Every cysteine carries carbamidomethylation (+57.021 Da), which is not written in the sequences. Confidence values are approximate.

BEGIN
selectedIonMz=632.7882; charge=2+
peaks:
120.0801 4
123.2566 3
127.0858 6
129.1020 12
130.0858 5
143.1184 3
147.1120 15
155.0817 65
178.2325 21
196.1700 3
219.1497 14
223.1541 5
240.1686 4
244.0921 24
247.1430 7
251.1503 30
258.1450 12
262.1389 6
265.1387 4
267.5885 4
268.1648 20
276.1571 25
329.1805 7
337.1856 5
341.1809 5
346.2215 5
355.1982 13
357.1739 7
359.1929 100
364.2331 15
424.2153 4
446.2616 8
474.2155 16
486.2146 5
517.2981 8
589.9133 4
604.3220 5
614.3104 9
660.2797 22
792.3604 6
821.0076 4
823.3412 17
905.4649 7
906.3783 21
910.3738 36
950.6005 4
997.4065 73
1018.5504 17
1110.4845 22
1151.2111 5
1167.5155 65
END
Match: PGLSSYADDPDK
ID confidence: high, 99%
Modifications: none | Molecular formula: C54H81N13O22 | Calculated monoisotopic mass: 1263.5619 Da | Matched intensity: 68% | Backbone bonds with an ion: 10 of 11 | From protein: Ectonucleoside triphosphate diphosphohydrolase 5 isoform X1 (LOC113503203, A0A7E5WJK3) | Residues: 141-152 | Taxon: Trichoplusia ni | Precursor neutral mass: 1263.562 Da
Peak labels:
a2	127.09
y1-H2O	129.10
y1-NH3	130.09
y1	147.11
b2	155.08
a3	240.17
GLS internal	258.15
y2	262.14
b3	268.16
b4-H2O	337.19
y3-H2O	341.18
b4	355.20
y3	359.19
b5-H2O	424.22
y4	474.22
y6	660.28
y7	823.34
b9	906.38
y8	910.37
y9	997.41
y10	1110.48
y11	1167.52

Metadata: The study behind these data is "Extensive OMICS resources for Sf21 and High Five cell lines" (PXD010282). Organisms in this study: Spodoptera frugiperda and Trichoplusia ni. The sample: strain: High Five; material: cells; extract: tryptic peptides, high pH reversed-phase prefractionated; method: MaxQuant Andromeda peak list, HCD FTMS. Enzyme used for proteolysis: trypsin. Fragment m/z values are singly charged equivalents where a charge could be assigned, and as recorded otherwise.